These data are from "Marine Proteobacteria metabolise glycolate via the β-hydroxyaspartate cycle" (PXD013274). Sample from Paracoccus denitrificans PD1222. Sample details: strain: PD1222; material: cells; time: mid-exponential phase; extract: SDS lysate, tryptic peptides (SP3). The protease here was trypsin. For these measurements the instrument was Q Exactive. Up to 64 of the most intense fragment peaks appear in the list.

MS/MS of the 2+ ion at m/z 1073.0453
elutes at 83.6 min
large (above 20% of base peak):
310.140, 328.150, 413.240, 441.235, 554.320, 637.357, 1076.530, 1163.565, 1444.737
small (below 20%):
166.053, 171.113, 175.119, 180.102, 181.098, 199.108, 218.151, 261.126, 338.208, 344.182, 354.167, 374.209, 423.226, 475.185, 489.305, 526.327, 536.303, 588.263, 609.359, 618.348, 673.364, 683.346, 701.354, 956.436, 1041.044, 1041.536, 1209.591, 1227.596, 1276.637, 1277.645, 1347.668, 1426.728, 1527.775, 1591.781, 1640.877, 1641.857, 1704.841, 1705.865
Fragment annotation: y2 +AK at 218.15 | y5 +GTL at 489.31 | y6 +E at 618.35 | y10 at 1076.53 | y11 +S at 1163.57 | y12 +L at 1276.64 | y13 +A at 1347.67 | y14 +P at 1444.74 | y15 +M(ox) at 1591.78 | y16 +L at 1704.84 | b2 +PT at 199.11 | b3 +E at 328.15 | b4 +I at 441.24 | b5 +L at 554.32 | b6 +M(ox) at 701.35 | y14-18 at 1426.73 | y15-64 at 1527.78 | b2-18 at 181.10 | b3-18 at 310.14 | b4-18 at 423.23 | b5-18 at 536.30 | b6-64 at 637.36 | b6-18 at 683.35 | a2 at 171.11 | a4 at 413.24 | a5 at 526.33 | a6 at 673.36 | prec-64(2+) at 1041.04 | internal LM(ox) at 261.13 | internal TEI at 344.18 | internal ILM(ox) at 374.21 | prec-64(2+) isotope at 1041.54 | y12 isotope at 1277.65
Candidate: PTEILM(ox)PALSPTMEEGTLAK - high
PTMs: oxidation on M6
Matched intensity: 91%
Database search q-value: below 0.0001
Protein: Acetyltransferase component of pyruvate dehydrogenase complex (Pden_3890, A1B8W2)
Location: 2-21
Observed mass: 2144.076 Da